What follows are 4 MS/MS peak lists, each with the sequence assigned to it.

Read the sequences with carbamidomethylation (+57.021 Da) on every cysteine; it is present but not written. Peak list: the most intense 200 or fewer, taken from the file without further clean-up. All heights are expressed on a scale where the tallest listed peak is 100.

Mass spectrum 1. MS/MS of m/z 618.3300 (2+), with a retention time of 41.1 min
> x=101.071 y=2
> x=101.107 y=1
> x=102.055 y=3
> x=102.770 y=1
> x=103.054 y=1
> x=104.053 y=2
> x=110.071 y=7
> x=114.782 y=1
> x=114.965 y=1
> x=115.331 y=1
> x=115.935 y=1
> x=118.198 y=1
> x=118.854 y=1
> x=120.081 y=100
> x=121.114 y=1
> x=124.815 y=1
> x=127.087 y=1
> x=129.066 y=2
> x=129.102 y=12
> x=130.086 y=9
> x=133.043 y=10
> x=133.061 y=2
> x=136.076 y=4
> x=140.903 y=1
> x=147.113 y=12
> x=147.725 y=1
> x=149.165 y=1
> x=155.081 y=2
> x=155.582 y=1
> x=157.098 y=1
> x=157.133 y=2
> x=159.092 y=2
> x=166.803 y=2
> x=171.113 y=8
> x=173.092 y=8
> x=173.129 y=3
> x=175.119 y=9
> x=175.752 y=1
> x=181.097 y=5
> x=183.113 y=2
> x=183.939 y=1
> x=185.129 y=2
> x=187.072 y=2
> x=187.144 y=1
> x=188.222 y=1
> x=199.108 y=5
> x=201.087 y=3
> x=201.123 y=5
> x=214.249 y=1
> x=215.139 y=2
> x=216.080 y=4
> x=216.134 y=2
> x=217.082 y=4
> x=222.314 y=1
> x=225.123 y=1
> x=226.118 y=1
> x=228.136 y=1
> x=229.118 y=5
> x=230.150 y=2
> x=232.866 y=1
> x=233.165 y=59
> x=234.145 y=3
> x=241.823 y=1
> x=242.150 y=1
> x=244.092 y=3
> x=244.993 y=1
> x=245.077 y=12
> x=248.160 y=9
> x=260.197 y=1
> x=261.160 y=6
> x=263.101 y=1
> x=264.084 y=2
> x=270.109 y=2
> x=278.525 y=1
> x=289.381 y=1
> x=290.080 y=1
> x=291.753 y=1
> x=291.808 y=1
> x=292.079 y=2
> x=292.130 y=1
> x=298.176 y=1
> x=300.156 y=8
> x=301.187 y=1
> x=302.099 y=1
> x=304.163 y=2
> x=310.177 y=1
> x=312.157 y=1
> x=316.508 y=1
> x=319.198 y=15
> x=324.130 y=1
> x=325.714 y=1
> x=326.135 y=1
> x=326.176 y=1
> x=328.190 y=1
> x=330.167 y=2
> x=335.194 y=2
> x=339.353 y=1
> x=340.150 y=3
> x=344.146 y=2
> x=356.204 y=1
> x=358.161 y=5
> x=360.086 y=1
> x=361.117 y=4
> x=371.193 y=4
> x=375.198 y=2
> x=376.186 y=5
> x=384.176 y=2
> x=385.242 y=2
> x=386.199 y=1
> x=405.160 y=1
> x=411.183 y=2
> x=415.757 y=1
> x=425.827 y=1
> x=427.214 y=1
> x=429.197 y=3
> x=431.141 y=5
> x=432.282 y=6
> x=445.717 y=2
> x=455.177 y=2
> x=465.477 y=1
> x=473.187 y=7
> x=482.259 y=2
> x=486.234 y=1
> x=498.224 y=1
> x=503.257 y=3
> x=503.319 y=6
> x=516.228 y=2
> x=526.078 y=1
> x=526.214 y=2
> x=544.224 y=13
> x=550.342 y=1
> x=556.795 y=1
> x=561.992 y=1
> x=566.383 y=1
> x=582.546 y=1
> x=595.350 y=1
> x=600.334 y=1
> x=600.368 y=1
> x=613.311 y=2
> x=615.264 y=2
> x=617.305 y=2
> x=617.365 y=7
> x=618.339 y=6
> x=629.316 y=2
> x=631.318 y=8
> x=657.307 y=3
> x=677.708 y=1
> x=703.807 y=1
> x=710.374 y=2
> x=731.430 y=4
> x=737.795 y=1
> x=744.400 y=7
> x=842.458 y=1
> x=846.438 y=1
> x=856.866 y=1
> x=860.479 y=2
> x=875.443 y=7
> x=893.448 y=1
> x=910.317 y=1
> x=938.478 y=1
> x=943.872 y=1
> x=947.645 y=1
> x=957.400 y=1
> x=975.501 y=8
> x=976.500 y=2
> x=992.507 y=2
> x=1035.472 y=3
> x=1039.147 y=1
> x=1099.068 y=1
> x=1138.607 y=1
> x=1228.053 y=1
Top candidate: FIDEIDAIATK [firm, 99%]
Elemental formula: C56H90N12O19; Monoisotopic mass: 1234.6445 Da; Error: +0.8 ppm; Protein: 26S proteasome regulatory subunit 6B (PSMC4, P43686); Residues: 263-273; Precursor neutral mass: 1234.645 Da
Peak identities:
| m/z | ion |
|---|---|
| 101.107 | imm. K |
| 102.055 | imm. E |
| 120.081 | imm. F |
| 129.102 | y1-H2O |
| 130.086 | y1-NH3 |
| 147.113 | y1 |
| 155.081 | int(AT-H2O) |
| 157.133 | int(AI-CO) |
| 173.092 | int(AT) |
| 185.129 | int(AI) |
| 187.072 | int(DA) |
| 201.123 | int(ID-CO) |
| 217.082 | int(DE-CO) |
| 229.118 | int(ID) |
| 230.150 | y2-H2O |
| 233.165 | a2 |
| 245.077 | int(DE) |
| 248.160 | y2 |
| 261.160 | b2 |
| 300.156 | int(IDA) |
| 301.187 | y3-H2O |
| 319.198 | y3 |
| 340.150 | int(IDE-H2O) |
| 358.161 | int(IDE) |
| 371.193 | int(DAIA) |
| 376.186 | b3 |
| 429.197 | int(EIDA) |
| 432.282 | y4 |
| 473.187 | int(DEID) |
| 503.319 | y5 |
| 600.334 | y6-H2O |
| 731.430 | y7 |
| 842.458 | y8-H2O |
| 860.479 | y8 |
| 975.501 | y9 |
| 976.500 | y9 13C |

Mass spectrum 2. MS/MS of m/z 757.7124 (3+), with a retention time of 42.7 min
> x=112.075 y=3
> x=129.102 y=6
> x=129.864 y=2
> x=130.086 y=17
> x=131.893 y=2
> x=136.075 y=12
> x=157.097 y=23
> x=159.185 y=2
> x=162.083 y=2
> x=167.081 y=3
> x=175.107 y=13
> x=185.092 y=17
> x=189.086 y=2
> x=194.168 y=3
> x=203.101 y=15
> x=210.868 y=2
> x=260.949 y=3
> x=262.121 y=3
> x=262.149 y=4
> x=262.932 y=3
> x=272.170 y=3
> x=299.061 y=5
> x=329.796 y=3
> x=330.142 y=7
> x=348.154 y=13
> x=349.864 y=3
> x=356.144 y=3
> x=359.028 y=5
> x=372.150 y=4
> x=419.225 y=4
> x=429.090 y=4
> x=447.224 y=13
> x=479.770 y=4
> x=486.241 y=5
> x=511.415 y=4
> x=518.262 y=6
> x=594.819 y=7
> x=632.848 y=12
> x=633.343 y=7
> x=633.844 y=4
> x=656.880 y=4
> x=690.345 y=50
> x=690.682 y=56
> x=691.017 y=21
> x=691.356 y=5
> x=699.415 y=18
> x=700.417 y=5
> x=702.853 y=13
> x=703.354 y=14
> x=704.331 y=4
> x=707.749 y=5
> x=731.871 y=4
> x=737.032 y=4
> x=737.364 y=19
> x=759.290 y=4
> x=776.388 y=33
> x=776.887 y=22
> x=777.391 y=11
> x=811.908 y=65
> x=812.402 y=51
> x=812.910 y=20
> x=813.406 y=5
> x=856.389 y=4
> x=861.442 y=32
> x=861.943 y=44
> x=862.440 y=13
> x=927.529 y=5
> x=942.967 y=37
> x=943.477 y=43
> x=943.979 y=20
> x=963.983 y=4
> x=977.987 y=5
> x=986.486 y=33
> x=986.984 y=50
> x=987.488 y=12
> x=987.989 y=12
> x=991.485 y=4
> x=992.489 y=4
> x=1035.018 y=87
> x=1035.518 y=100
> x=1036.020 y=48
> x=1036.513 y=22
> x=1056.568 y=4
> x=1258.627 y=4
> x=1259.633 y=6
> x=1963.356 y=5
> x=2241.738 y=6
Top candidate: TTPSYVAFTDTERLIGDAAKN[Deamidated] [good, 90%]
Elemental formula: C99H155N25O36; Monoisotopic mass: 2270.1067 Da; Error: +3.8 ppm; Precursor neutral mass: 2270.115 Da
Peak identities:
| m/z | ion |
|---|---|
| 136.075 | imm. Y |
| 175.107 | a2 |
| 185.092 | b2-H2O |
| 203.101 | b2 |
| 348.154 | int(PSY) |
| 447.224 | int(PSYV) |
| 479.770 | y9++ |
| 518.262 | int(PSYVA) |
| 594.819 | y11++ |
| 690.345 | y19+++ |
| 690.682 | y19+++ 13C |
| 691.017 | y19+++ 13C2 |
| 691.356 | y19+++ 13C3 |
| 702.853 | y13++ |
| 703.354 | y13++ 13C |
| 776.388 | y14++ |
| 776.887 | y14++ 13C |
| 777.391 | y14++ 13C2 |
| 811.908 | y15++ |
| 861.442 | y16++ |
| 861.943 | y16++ 13C |
| 862.440 | y16++ 13C2 |
| 942.967 | y17++ |
| 943.477 | y17++ 13C |
| 943.979 | y17++ 13C2 |
| 977.987 | y18-NH3++ |
| 986.486 | y18++ |
| 986.984 | y18++ 13C |
| 987.488 | y18++ 13C2 |
| 987.989 | y18++ 13C3 |
| 1035.018 | y19++ |
| 1035.518 | y19++ 13C |
| 1036.020 | y19++ 13C2 |
| 1036.513 | y19++ 13C3 |

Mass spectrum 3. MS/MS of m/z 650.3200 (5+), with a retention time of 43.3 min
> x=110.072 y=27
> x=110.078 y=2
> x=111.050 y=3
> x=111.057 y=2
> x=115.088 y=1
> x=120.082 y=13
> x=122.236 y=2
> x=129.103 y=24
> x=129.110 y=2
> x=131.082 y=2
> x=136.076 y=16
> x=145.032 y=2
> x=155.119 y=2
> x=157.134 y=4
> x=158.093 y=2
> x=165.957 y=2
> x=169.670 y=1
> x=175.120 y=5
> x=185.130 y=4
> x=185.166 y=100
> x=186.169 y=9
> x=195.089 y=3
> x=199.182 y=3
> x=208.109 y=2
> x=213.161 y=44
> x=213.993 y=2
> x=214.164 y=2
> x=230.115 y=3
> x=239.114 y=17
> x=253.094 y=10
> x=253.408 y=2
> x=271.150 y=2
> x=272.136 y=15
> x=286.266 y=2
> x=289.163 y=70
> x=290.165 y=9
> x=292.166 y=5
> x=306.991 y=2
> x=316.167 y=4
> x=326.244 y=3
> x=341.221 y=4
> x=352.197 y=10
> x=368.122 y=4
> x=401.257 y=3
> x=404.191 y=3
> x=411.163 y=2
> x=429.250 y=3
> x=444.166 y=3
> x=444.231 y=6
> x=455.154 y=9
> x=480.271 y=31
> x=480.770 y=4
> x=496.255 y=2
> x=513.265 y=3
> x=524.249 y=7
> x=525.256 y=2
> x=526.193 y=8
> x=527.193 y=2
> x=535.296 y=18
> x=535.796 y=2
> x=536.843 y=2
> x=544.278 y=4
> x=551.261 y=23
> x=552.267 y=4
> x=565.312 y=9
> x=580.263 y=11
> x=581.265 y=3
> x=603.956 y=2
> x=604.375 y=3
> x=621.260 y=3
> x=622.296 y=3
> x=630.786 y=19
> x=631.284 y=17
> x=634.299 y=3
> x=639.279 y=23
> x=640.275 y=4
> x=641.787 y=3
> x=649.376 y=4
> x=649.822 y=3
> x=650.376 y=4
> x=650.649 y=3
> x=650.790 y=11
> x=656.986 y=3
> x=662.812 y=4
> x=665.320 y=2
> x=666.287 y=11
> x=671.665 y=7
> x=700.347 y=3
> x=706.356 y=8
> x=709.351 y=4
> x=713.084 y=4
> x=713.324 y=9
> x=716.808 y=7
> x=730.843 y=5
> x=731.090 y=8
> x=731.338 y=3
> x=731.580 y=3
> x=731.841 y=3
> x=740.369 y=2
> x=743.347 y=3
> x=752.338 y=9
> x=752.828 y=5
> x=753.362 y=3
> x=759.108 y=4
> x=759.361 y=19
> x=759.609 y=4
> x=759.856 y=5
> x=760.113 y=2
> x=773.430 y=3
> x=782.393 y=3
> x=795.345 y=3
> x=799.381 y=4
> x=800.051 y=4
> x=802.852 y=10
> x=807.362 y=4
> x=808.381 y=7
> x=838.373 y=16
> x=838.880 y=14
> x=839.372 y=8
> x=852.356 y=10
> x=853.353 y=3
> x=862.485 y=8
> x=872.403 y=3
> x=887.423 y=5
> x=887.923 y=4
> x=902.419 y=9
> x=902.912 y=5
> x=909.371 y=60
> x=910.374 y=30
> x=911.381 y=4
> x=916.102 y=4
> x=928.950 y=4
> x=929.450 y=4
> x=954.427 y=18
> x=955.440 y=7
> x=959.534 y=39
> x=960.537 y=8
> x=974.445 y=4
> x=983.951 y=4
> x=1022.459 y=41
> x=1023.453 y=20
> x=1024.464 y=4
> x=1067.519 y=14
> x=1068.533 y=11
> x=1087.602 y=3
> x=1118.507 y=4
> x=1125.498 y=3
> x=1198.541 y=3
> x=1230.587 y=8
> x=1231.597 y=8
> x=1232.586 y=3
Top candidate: [Acetyl]-VSILTIDDGIFEVKATAGDTHLGGEDFDNR [firm, 99%]
Elemental formula: C141H219N37O51; Monoisotopic mass: 3246.5681 Da; Error: -1.4 ppm; Precursor neutral mass: 3246.564 Da
Peak identities:
| m/z | ion |
|---|---|
| 110.072 | imm. H |
| 120.082 | imm. F |
| 158.093 | y1-NH3 |
| 175.120 | y1 |
| 230.115 | int(TAG) |
| 271.150 | y2-H2O |
| 272.136 | y2-NH3 |
| 289.163 | y2 |
| 290.165 | y2 13C |
| 352.197 | int(THL) |
| 404.191 | y3 |
| 411.163 | int(GDTH) |
| 551.261 | y4 |
| 552.267 | y4 13C |
| 580.263 | y10++ |
| 630.786 | y11++ |
| 631.284 | y11++ 13C |
| 666.287 | y5 |
| 716.808 | y13++ |
| 802.852 | y15++ |
| 838.373 | y16++ |
| 838.880 | y16++ 13C |
| 852.356 | y7 |
| 853.353 | y7 13C |
| 902.419 | y17++ |
| 909.371 | y8 |
| 910.374 | y8 13C |
| 911.381 | y8 13C2 |
| 1022.459 | y9 |
| 1023.453 | y9 13C |
| 1024.464 | y9 13C2 |

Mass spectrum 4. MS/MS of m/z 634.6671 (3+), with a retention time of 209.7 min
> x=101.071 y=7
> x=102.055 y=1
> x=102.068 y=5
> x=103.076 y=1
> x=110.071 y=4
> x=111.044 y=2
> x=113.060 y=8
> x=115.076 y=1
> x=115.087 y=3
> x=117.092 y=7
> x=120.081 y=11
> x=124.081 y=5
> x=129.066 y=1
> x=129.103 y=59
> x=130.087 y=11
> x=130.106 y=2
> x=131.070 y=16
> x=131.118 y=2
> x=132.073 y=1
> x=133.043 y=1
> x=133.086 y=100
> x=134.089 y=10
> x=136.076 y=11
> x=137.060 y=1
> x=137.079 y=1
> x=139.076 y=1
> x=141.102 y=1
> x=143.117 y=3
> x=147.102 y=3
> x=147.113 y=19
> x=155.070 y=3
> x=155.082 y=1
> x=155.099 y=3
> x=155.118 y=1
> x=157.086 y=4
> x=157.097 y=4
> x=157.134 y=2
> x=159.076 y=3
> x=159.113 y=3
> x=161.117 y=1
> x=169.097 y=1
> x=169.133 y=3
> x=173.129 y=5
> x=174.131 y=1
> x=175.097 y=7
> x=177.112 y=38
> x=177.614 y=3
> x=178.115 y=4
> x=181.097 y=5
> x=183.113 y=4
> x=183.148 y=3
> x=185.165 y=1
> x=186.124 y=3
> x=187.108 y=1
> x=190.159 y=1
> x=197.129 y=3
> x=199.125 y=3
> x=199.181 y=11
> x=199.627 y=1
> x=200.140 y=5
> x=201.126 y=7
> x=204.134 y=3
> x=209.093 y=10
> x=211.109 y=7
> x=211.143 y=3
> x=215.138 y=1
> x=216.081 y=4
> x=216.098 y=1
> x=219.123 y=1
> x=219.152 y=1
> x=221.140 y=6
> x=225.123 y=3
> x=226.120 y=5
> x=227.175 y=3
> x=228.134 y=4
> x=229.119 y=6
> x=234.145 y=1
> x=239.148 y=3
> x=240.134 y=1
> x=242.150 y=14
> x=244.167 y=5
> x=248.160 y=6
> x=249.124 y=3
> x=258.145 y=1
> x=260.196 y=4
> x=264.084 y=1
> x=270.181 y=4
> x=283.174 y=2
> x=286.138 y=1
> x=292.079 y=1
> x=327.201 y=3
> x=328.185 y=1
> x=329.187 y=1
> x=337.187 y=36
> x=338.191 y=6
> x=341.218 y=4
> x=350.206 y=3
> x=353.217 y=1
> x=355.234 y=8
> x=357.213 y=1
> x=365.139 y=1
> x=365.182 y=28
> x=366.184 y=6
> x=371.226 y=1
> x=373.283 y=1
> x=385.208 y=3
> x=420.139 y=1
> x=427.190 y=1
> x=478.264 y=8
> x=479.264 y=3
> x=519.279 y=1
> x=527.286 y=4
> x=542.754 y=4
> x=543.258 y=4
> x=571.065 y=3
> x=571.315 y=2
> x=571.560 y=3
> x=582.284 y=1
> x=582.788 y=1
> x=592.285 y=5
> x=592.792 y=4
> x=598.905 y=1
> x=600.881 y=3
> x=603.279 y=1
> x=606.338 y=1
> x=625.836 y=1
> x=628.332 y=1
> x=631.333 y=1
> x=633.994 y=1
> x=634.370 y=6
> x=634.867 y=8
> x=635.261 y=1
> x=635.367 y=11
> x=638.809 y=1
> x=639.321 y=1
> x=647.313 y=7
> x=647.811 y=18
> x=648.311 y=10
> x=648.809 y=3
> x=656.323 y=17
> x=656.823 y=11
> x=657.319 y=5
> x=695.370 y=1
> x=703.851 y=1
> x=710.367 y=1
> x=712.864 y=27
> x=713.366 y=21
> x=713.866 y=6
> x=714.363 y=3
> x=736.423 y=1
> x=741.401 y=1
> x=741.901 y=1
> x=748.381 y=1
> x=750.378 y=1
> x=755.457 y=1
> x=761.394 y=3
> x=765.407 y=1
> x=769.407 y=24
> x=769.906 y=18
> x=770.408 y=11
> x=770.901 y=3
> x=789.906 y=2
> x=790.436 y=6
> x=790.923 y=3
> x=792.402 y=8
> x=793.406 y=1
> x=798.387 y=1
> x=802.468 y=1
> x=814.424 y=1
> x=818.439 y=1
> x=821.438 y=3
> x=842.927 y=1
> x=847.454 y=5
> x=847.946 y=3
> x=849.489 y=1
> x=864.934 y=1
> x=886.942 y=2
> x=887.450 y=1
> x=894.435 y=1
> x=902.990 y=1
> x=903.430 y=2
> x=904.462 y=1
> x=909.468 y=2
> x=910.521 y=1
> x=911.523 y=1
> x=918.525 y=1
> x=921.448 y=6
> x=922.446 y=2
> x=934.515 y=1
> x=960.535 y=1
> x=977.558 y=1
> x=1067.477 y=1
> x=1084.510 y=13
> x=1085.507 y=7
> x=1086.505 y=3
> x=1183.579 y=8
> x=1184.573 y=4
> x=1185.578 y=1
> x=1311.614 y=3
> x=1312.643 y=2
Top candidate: [Gln->pyro-Glu]-QPGVLIQVYEGERAMTK [firm, 99%]
Elemental formula: C84H136N22O26S; Monoisotopic mass: 1900.9717 Da; Error: +4.1 ppm; Precursor neutral mass: 1900.979 Da
Peak identities:
| m/z | ion |
|---|---|
| 101.071 | imm. Q |
| 102.055 | imm. E |
| 129.103 | y1-H2O |
| 130.087 | y1-NH3 |
| 130.106 | y1-H2O 13C |
| 136.076 | imm. Y |
| 137.079 | imm. Y 13C |
| 147.113 | y1 |
| 181.097 | a2 |
| 209.093 | b2 |
| 248.160 | y2 |
| 270.181 | int(GVL) |
| 337.187 | a4 |
| 338.191 | a4 13C |
| 341.218 | int(IQV) |
| 355.234 | int(LIQ) |
| 365.182 | b4 |
| 366.184 | b4 13C |
| 478.264 | b5 |
| 479.264 | b5 13C |
| 542.754 | y9++ |
| 543.258 | y9++ 13C |
| 606.338 | y5 |
| 647.313 | y11-H2O++ |
| 647.811 | y11-NH3++ |
| 648.311 | y11-NH3++ 13C |
| 648.809 | y11-NH3++ 13C2 |
| 656.323 | y11++ |
| 656.823 | y11++ 13C |
| 657.319 | y11++ 13C2 |
| 703.851 | y12-H2O++ |
| 712.864 | y12++ |
| 713.366 | y12++ 13C |
| 713.866 | y12++ 13C2 |
| 714.363 | y12++ 13C3 |
| 769.407 | y13++ |
| 769.906 | y13++ 13C |
| 770.408 | y13++ 13C2 |
| 792.402 | y7 |
| 793.406 | y7 13C |
| 847.454 | y15++ |
| 903.430 | y8-H2O |
| 921.448 | y8 |
| 922.446 | y8 13C |
| 1067.477 | y9-NH3 |
| 1084.510 | y9 |
| 1085.507 | y9 13C |
| 1086.505 | y9 13C2 |
| 1183.579 | y10 |
| 1184.573 | y10 13C |
| 1185.578 | y10 13C2 |

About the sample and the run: Sample organism: Homo sapiens. These are HCD spectra.